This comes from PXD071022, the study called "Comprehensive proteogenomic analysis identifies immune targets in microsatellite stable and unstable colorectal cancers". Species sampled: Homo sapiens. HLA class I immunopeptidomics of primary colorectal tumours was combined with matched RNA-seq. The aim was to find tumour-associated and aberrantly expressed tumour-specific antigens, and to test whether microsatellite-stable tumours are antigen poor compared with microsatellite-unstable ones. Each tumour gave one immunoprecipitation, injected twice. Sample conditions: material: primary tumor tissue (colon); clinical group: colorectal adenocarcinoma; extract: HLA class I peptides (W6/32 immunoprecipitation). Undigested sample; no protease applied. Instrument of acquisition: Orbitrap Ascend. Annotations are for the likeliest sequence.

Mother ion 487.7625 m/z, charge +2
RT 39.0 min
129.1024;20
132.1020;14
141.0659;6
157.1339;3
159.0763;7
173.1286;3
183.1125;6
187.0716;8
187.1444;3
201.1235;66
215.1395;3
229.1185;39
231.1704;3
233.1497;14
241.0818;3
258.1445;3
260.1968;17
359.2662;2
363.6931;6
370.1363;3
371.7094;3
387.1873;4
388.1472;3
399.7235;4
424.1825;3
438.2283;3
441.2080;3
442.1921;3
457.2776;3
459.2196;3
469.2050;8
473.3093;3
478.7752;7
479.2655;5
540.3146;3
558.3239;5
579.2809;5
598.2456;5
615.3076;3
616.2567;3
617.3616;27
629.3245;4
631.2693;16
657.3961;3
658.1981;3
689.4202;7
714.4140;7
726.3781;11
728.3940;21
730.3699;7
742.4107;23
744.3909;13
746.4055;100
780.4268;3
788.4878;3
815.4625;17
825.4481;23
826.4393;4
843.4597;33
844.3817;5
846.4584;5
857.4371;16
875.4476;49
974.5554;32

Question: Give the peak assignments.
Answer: [(132.1020, "y1 +L"), (260.1968, "y2 +K"), (359.2662, "y3 +V"), (473.3093, "y4 +N"), (617.3616, "y6 +GS"), (746.4055, "y7 +E"), (875.4476, "y8 +E"), (438.2283, "y8(2+)"), (229.1185, "b2 +VE"), (616.2567, "b6"), (728.3940, "y7-H2O"), (857.4371, "y8-H2O"), (598.2456, "b6-H2O"), (201.1235, "a2"), (159.0763, "internal-EG-CO"), (187.0716, "internal-EG"), (388.1472, "internal-EGSN")]

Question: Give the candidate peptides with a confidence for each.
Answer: VEEGSNVKL, 0.99

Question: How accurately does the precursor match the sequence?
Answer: The theoretical value, m/z 487.7613, yields a relative error of +2.5 ppm.

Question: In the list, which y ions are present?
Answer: y1, y2, y3, y4, y6, y7 and y8.